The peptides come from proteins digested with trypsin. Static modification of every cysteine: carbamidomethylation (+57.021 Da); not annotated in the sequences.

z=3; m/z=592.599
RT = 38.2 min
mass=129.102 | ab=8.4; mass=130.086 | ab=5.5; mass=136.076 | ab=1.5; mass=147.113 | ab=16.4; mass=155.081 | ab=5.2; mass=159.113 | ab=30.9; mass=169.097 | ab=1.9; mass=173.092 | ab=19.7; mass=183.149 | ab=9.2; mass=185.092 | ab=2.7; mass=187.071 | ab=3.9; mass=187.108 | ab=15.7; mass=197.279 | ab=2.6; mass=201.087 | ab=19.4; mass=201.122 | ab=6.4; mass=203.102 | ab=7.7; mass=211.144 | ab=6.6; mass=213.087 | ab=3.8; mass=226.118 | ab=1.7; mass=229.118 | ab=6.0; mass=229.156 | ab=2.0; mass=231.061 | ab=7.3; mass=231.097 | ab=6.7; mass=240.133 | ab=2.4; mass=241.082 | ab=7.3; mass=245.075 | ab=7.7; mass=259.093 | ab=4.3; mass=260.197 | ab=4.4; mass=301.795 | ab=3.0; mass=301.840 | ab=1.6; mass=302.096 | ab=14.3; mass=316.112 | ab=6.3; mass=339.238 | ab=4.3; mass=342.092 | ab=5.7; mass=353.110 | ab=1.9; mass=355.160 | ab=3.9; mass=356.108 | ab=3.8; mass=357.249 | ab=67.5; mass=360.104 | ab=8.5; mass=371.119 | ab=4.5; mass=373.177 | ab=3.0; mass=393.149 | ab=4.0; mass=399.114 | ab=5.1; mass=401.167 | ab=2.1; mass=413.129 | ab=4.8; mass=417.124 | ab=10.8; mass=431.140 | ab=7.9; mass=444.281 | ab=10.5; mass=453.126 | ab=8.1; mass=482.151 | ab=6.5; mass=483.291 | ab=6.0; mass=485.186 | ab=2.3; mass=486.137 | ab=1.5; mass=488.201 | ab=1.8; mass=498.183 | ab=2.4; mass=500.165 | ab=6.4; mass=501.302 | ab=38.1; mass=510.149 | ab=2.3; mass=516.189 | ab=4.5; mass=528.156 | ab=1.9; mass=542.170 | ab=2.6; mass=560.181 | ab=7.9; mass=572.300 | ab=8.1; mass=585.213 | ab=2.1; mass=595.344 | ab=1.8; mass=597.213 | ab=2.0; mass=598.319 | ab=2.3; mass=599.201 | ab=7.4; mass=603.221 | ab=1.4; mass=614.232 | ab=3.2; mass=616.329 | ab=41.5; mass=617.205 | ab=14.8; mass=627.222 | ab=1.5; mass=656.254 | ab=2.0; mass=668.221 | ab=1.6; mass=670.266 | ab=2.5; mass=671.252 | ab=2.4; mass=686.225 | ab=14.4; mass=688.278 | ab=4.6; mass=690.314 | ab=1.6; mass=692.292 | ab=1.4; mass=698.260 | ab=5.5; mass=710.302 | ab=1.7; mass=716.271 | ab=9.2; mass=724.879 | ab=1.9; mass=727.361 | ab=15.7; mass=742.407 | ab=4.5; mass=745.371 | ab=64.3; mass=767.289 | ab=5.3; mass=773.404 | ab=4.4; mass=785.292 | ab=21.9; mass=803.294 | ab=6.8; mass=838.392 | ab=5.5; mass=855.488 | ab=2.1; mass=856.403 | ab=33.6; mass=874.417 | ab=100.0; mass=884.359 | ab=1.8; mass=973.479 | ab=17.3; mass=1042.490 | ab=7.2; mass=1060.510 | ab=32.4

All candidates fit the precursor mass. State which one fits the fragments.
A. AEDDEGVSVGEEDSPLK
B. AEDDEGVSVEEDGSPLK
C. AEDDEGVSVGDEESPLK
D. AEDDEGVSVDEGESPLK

B fits best. Matched b and y ions per candidate: 14 for A, 16 for B, 14 for C and 14 for D.

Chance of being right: 99%
Fragment matches:
129.102 → y_1-H2O
130.086 → y_1-NH3
147.113 → y_1
159.113 → internal VS-CO
169.097 → internal VS-H2O
173.092 → a_2
183.149 → internal PL-CO
185.092 → internal SP
187.071 → internal EG
187.108 → internal VS
201.087 → b_2
201.122 → internal VE-CO
211.144 → internal PL
229.118 → internal VE
231.061 → internal DD
231.097 → internal EE-CO
241.082 → internal EE-H2O
245.075 → internal ED
259.093 → internal EE
260.197 → y_2
302.096 → internal DEG
316.112 → b_3
339.238 → y_3-H2O
342.092 → internal EDD-H2O
357.249 → y_3
360.104 → internal EDD
401.167 → internal DEGV
413.129 → b_4-H2O
417.124 → internal DDEG
431.140 → b_4
444.281 → y_4
483.291 → y_5-H2O
501.302 → y_5
542.170 → b_5-H2O
560.181 → b_5
598.319 → y_6-H2O
616.329 → y_6
617.205 → b_6
688.278 → a_7
698.260 → b_7-H2O
716.271 → b_7
727.361 → y_7-H2O
745.371 → y_7
785.292 → b_8-H2O
856.403 → y_8-H2O
874.417 → y_8
884.359 → b_9-H2O
973.479 → y_9
1060.510 → y_10